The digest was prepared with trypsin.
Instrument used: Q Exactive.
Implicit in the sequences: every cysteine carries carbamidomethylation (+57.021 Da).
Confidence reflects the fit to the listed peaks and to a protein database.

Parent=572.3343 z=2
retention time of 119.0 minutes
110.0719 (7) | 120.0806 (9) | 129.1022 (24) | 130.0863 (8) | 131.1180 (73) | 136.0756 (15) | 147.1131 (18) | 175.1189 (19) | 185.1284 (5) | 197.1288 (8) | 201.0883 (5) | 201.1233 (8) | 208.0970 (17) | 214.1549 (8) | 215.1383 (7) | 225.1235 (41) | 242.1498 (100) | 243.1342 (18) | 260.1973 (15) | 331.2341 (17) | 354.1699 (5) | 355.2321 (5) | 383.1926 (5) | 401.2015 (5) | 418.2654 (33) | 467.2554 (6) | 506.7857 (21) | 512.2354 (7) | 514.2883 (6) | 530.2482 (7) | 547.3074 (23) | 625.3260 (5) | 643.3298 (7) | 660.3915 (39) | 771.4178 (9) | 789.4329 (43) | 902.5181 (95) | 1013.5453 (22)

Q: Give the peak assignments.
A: 147.1131 -> y1, 260.1973 -> y2, 331.2341 -> y3, 418.2654 -> y4, 547.3074 -> y5, 660.3915 -> y6, 789.4329 -> y7, 902.5181 -> y8, 242.1498 -> b2, 355.2321 -> b3, 129.1022 -> y1-H2O, 130.0863 -> y1-NH3, 771.4178 -> y7-H2O, 1013.5453 -> y9-NH3, 506.7857 -> y9-H2O²⁺, 225.1235 -> b2-NH3, 214.1549 -> a2, 185.1284 -> internal AL, 215.1383 -> internal IE-CO, 243.1342 -> internal IE, 401.2015 -> internal LESA

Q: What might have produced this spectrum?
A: LQIELESALK
Confidence: 99%

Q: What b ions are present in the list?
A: b2 and b3.